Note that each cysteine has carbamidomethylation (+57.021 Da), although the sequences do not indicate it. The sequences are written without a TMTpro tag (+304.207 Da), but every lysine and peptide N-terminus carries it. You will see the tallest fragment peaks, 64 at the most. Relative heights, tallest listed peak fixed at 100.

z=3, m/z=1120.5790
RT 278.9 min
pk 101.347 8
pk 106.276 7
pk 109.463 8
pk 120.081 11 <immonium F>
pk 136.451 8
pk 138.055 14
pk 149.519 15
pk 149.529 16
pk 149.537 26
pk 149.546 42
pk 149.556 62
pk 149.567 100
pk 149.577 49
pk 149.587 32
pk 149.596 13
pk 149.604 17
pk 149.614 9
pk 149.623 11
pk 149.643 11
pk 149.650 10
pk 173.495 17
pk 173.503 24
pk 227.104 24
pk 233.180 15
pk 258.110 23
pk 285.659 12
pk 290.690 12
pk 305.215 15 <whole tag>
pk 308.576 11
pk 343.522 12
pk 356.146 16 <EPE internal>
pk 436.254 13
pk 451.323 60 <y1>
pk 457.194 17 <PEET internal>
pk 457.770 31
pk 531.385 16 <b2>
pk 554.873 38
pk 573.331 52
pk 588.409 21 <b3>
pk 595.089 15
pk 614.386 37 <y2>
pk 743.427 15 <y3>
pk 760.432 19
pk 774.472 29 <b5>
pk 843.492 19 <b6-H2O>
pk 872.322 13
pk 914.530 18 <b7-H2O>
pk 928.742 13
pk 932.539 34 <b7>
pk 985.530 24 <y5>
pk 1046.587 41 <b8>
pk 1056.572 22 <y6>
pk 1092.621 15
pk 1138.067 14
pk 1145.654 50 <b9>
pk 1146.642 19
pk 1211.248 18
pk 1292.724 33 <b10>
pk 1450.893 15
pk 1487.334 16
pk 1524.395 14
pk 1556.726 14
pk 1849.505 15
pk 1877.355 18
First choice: LLGADSANVFNIQEPEETAANQEYK [very high]
Elemental formula: C135[13C]14H233N33[15N]4O50; Bond coverage: 12 of 24

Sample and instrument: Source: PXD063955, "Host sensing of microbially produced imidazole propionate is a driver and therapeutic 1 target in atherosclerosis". The sample was prepared from Mus musculus. Cleaved with trypsin. Fragmentation: HCD; instrument: Orbitrap Fusion.